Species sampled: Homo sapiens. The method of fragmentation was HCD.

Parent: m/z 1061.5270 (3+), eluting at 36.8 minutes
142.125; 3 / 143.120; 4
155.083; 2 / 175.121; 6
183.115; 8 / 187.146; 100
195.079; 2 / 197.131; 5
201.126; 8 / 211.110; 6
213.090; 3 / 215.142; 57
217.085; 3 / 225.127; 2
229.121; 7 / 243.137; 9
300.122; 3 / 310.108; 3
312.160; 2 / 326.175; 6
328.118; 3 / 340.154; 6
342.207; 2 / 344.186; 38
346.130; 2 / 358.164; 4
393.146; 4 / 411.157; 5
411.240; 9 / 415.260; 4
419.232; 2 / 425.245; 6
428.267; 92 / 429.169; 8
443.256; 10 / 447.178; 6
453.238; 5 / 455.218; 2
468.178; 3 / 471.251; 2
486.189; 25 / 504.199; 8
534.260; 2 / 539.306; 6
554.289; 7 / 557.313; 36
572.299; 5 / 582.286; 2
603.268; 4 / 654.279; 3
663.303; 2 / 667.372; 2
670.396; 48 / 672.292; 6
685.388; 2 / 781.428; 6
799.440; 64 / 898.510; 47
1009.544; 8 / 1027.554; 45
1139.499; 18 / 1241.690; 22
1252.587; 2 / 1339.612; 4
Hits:
* VVC[Carbamidomethyl]DEC[Carbamidomethyl]PNVKLVNEERTLEVEIEPGVR | 0.90
Mods: carbamidomethylation on C3 and carbamidomethylation on C6
Mass error: -4.9 ppm
Matched intensity: 79%
From protein: DnaJ homolog subfamily B member 11 (DNAJB11, Q9UBS4)
Organism: Homo sapiens
Measured neutral mass: 3181.559 Da
Assignments:
ion	m/z
internal PG	155.083
y(1)	175.121
internal TL-CO	187.146
internal TL-H2O	197.131
internal EV-CO	201.126
internal EV-H2O	211.110
internal TL	215.142
internal LE-H2O	225.127
internal EV	229.121
internal LE	243.137
internal TLE-H2O	326.175
internal EVE-H2O	340.154
internal LEV	342.207
internal TLE	344.186
internal EVE	358.164
y(4)-NH3	411.240
y(4)	428.267
internal TLEV	443.256
internal LEVE	471.251
y(5)-H2O	539.306
y(5)	557.313
y(6)	670.396
y(7)-H2O	781.428
y(7)	799.440
y(8)	898.510
y(9)-H2O	1009.544
y(9)	1027.554
y(11)	1241.690